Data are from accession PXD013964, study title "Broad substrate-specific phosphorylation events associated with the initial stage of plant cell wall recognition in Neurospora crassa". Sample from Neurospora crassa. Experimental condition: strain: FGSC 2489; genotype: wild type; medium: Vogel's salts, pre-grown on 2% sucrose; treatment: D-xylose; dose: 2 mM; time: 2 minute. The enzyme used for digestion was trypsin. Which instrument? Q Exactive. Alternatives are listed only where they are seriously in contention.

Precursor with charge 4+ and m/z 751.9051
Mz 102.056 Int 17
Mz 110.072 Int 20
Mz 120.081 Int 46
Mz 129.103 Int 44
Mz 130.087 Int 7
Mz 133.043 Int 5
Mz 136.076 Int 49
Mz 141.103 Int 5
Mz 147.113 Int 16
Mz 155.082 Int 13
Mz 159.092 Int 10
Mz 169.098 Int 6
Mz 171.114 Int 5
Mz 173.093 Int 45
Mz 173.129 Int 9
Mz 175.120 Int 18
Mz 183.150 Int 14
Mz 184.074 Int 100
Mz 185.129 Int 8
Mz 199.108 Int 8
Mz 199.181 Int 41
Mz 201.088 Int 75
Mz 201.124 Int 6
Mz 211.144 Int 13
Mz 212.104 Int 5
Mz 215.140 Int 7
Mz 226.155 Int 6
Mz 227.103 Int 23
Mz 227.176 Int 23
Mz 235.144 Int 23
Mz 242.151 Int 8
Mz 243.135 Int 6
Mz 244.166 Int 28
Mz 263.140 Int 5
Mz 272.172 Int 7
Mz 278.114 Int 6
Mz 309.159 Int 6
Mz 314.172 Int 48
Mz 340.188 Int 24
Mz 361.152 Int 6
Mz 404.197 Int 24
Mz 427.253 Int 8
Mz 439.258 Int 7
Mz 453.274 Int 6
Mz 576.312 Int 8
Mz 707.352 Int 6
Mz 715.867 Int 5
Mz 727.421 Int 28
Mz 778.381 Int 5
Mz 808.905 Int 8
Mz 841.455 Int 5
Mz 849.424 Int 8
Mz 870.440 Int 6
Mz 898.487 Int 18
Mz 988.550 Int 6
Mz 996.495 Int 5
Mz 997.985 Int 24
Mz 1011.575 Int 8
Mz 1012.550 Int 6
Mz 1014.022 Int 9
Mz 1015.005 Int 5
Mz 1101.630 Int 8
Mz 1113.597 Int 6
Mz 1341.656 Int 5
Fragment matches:
y1: 147.113
y2: 244.166
y3: 404.197
y6: 727.421
y7: 841.455
y8: 898.487
y9: 1011.575
y18++: 1014.022
b2: 201.088
b3: 314.172
b4: 427.253
y1-H2O: 129.103
y1-NH3: 130.087
y2-H2O: 226.155
a2: 173.093
internal LPE: 340.188
internal PELV: 439.258
internal ILPE: 453.274
internal PELVH: 576.312
internal PELVHM: 707.352
Imm-E: 102.056
Imm-H: 110.072
Imm-F: 120.081
Imm-C(cam): 133.043
Call: AELILPELVHMAAFKDNTLGNPLLC(+57.02)PK 0.90
Mods: carbamidomethylation on C25
Monoisotopic mass: 3003.5926 Da
Precursor error: -0.4 ppm
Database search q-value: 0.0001
Protein match: Mitochondrial-processing peptidase subunit alpha (mpp, P23955)
Species: Neurospora crassa
Measured neutral mass: 3003.591 Da
Order taken from the database: A1-E2, L5-V9, H10-T18, P22-L24